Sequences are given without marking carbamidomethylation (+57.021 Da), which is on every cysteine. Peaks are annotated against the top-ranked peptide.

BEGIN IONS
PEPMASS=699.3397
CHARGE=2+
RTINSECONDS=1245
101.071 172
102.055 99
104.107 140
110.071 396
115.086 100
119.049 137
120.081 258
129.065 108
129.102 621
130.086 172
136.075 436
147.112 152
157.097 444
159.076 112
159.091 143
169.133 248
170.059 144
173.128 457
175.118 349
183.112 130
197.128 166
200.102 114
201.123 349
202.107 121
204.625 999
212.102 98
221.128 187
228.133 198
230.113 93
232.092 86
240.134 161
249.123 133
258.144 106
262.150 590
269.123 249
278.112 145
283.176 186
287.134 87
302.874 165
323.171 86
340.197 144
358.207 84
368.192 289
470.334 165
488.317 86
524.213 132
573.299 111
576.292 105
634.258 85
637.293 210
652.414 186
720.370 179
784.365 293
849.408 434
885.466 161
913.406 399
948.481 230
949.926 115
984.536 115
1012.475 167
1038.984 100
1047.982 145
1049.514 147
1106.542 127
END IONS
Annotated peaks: 175.118: y1+ +R; 262.150: y2+ +S; 524.213: y4+ +M(ox)D; 637.293: y5+ +I; 784.365: y6+ +F; 913.406: y7+ +E; 1012.475: y8+ +V; 157.097: b2+ +VG; 228.133: b3+ +A; 573.299: y5-CH4SO+; 720.370: y6-CH4SO+; 849.408: y7-CH4SO+; 948.481: y8-CH4SO+; 1106.542: y10-CH4SO+; 368.192: b5-H2O+; 129.102: a2+; 212.102: AGT-H2O internal; 230.113: AGT internal; 240.134: GTV-H2O internal; 258.144: GTV internal; 287.134: GAGT internal; 102.055: imm(E); 120.081: imm(F)
Peptide call: VGAGTVEFIM(ox)DSR
How sure: confident, 99%
Mods: oxidation on M10 | Precursor error: -0.6 ppm | Intensity explained: 43% | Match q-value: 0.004 | From protein: Methylcrotonoyl-CoA carboxylase subunit alpha, mitochondrial (Mccc1, Q99MR8) | Residues: 312-324 | Species: Mus musculus | Specificity: one end was not made by the enzyme | Order taken from the database: V1-G2, G4-T5, M10-D11

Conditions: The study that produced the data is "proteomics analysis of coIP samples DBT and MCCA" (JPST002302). The sample was prepared from Mus musculus. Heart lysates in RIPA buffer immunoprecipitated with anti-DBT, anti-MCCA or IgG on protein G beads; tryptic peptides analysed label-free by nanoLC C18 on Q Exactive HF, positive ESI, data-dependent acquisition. Conditions of this sample: genotype: wild type; treatment: anti-MCCA antibody pull-down. The protease here was trypsin. Fragment ions were generated by HCD.